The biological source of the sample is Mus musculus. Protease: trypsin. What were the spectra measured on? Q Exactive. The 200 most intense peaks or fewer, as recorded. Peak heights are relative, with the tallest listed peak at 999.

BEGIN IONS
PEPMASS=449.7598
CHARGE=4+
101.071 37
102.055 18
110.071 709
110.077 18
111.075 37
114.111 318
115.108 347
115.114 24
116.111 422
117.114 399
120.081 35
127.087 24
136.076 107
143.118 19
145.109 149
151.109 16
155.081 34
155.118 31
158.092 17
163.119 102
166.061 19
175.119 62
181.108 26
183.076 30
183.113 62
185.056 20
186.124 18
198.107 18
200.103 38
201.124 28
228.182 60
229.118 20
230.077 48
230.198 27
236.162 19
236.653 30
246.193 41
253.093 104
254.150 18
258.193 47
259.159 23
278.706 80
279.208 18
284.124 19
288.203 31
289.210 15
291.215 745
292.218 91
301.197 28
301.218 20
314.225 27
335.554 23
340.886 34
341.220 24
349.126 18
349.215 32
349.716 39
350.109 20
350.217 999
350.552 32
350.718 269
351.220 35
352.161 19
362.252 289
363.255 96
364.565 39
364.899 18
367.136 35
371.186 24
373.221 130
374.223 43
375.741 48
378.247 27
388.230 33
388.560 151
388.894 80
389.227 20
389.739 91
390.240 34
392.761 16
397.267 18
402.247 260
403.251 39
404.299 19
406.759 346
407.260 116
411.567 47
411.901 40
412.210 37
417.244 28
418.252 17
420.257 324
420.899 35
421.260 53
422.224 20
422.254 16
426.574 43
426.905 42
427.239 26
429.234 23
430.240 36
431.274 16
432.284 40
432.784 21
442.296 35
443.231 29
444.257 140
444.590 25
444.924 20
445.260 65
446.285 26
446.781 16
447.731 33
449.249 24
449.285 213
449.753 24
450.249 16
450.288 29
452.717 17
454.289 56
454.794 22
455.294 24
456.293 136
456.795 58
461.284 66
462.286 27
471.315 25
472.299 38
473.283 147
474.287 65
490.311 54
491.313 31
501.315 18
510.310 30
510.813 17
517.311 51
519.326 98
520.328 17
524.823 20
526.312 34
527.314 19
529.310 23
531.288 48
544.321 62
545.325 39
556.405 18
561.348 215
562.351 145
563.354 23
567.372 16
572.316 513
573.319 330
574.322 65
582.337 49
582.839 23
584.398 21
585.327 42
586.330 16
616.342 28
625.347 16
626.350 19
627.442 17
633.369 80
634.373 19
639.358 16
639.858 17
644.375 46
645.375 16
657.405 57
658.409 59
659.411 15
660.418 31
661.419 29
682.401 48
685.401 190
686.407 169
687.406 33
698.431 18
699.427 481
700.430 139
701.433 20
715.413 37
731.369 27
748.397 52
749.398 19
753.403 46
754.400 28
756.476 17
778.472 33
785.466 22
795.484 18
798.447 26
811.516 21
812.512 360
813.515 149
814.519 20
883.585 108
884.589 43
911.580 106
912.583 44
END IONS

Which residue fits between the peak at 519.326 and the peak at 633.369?
A difference of 114.043 is observed; it matches asparagine (N), residue mass 114.043.

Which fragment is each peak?
y1+ = 291.215, y2+ = 420.257, y3+ = 519.326, y4+ = 633.369, y5+ = 748.397, y6++ = 443.231, b1++ = 151.109, b3+ = 471.315, b3++ = 236.162, b4+ = 584.398, b5+ = 699.427, b5++ = 350.217, b6+ = 812.512, b6++ = 406.759, b7+ = 911.580, b7++ = 456.293, b8++ = 524.823, b9++ = 582.337, b9+++ = 388.560, b10++ = 639.358, b10+++ = 426.574, y2-H2O+ = 402.247, y3-H2O+ = 501.315, y4-NH3+ = 616.342, y5-NH3+ = 731.369, b2-NH3+ = 397.267, b3-NH3+ = 454.289, b4-NH3+ = 567.372, b5-NH3+ = 682.401, b6-NH3+ = 795.484, a4+ = 556.405, a7+ = 883.585, ID-CO internal = 201.124, ID internal = 229.118, DN internal = 230.077, HD internal = 253.093, VHD internal = 352.161, HDN internal = 367.136, E immonium = 102.055, H immonium = 110.071, whole tag = 145.109, reporter ion = 114.111, reporter ion = 115.108, reporter ion = 115.114, reporter ion = 116.111, reporter ion = 117.114, H immonium isotope = 111.075, y1+ isotope = 292.218, b5++ isotope = 350.718, b5++ 2nd isotope = 351.220, b9+++ isotope = 388.894, b9+++ 2nd isotope = 389.227, y2-H2O+ isotope = 403.251, b6++ isotope = 407.260, y2+ isotope = 421.260, b10+++ isotope = 426.905, b10+++ 2nd isotope = 427.239, b3-NH3+ isotope = 455.294, b7++ isotope = 456.795, y3+ isotope = 520.328, b9++ isotope = 582.839, y4+ isotope = 634.373, b10++ isotope = 639.858, b5+ isotope = 700.430, b5+ 2nd isotope = 701.433, y5+ isotope = 749.398, b6+ isotope = 813.515, b6+ 2nd isotope = 814.519, a7+ isotope = 884.589, b7+ isotope = 912.583

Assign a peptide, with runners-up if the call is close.
(itraq4)-RIGIDLVHDNVEK(itraq4) (firm, 99%)

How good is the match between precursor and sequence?
Calculated m/z: 449.7622; error: -5.3 ppm.

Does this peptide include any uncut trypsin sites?
missed=1; after R1.

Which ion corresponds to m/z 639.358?
The ion observed at m/z 639.358 is b10++. It represents the first 10 residues (RIGIDLVHDN), charge 2+.